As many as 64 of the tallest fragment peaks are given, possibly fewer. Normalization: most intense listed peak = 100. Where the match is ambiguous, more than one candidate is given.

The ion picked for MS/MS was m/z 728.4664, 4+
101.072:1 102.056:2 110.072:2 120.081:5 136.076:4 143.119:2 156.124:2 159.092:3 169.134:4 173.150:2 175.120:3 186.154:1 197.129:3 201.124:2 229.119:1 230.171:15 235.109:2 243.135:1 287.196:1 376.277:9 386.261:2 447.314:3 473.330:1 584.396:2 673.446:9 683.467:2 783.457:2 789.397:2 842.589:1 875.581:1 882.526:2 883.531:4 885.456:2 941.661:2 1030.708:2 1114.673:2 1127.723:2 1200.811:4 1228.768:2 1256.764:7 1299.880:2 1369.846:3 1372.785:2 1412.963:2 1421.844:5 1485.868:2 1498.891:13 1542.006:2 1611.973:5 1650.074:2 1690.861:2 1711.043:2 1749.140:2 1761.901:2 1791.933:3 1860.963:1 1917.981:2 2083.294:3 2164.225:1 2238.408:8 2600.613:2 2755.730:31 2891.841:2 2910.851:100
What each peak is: 376.277 [y1]; 673.446 [y4]; 1030.708 [y5]; 1200.811 [y7]; 1299.880 [y8]; 1412.963 [y9]; 1542.006 [y10]; 287.196 [b1]; 386.261 [b2]; 842.589 [b4]; 941.661 [b5]; 1127.723 [b7]; 1256.764 [b8]; 1369.846 [b9]; 1498.891 [b10]; 1611.973 [b11]; 1711.043 [b12]; 2238.408 [b15]; 1228.768 [a8]; 2910.851 [parent]; 102.056 [Imm-E]; 230.171 [cleaved tag]
Assignment: (tmt)-GVVK(tmt)VGEEIEIVGIK(tmt)PTVK(tmt)
P(correct): 99%
Other possibilities: none found
Mods: a TMT 6/10/11-plex tag on the N-terminus, a TMT 6/10/11-plex tag on K4, a TMT 6/10/11-plex tag on K15 and a TMT 6/10/11-plex tag on K19
Chemical formula: C123[13C]16H240N26[15N]4O35
Explained intensity: 61%
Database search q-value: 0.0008
From protein: Elongation factor Tu (tuf1, Q0K5Z9)
Location: 237-255
Protein's organism: Cupriavidus necator

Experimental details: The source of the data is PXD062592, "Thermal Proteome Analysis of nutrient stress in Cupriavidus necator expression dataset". Origin (species): Cupriavidus necator H16. Conditions of this sample: strain: H16; material: cells. Cleavage enzyme: trypsin. These spectra were measured on Q Exactive. Note that fragments of known charge are reported as if singly charged.